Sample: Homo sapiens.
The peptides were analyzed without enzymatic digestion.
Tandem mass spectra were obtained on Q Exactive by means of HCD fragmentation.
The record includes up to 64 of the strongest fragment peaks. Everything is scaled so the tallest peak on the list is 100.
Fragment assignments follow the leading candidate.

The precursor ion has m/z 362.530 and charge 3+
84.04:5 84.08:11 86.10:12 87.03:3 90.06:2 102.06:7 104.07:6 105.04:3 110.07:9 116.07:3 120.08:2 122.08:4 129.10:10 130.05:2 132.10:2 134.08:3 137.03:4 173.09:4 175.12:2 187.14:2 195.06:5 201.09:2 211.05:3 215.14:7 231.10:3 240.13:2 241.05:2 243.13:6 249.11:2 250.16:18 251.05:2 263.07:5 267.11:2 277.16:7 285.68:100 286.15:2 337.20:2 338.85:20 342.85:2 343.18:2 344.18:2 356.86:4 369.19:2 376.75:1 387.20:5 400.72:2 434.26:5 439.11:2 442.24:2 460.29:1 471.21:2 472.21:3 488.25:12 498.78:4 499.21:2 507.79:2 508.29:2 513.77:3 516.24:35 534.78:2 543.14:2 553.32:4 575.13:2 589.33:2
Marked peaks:
  84.04 imm(E-H2O)
  90.06 y1
  102.06 imm(E)
  231.10 int ET
  277.16 y5-NH3++
  285.68 y5++
  286.15 b2
  356.86 p-NH3+++
  369.19 b3-H2O
  387.20 b3
  400.72 y7++
  488.25 a4
  499.21 b4-NH3
  516.24 b4
  553.32 y5-NH3
Proposed peptide: RETEPRRAA [probable]
PTMs: none | Matched intensity: 49% | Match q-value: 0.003 | Protein match: DNA topoisomerase 2-alpha (TOP2A, P11388) | Location: 1313-1321 | Measured neutral mass: 1084.568 Da